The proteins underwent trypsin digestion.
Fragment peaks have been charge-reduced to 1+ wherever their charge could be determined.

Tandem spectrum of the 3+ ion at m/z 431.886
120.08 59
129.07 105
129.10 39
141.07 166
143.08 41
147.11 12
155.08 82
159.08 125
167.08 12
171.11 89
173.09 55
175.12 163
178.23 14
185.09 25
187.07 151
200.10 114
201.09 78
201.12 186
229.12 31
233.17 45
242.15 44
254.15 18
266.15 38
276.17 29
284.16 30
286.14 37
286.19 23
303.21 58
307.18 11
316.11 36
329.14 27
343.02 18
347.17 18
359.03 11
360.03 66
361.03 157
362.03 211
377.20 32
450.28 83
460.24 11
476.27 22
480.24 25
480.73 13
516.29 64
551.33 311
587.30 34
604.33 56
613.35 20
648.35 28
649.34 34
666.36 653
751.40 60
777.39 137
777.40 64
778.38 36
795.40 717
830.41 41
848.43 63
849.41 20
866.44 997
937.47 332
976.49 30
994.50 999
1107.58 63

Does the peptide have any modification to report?
None to report.

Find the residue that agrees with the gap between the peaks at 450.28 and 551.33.
Difference 101.05, in line with threonine (T) (residue mass 101.05).

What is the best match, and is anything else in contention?
ADIGAAEDTFKR, probability 0.99

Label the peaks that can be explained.
120.08 → imm F
129.07 → int. GA
143.08 → int. AA
159.08 → a2
171.11 → int. IG
173.09 → int. AE-CO
175.12 → y1
187.07 → b2
200.10 → int. GAA
201.09 → int. AE
201.12 → int. DI-CO
229.12 → int. DI
242.15 → int. IGA
276.17 → y4^2+
286.14 → int. DIG
286.19 → y2-NH3
303.21 → y2
316.11 → int. AED
329.14 → int. GAAE
450.28 → y3
460.24 → y8-H2O^2+
551.33 → y4
648.35 → y5-H2O
649.34 → y5-NH3
666.36 → y5
777.39 → y6-H2O
795.40 → y6
848.43 → y7-H2O
849.41 → y7-NH3
866.44 → y7
937.47 → y8
976.49 → y9-H2O
994.50 → y9
1107.58 → y10

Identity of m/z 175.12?
You are looking at y1 at m/z 175.12, which corresponds to the last residue (R), charge 1+.

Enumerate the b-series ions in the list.
b2.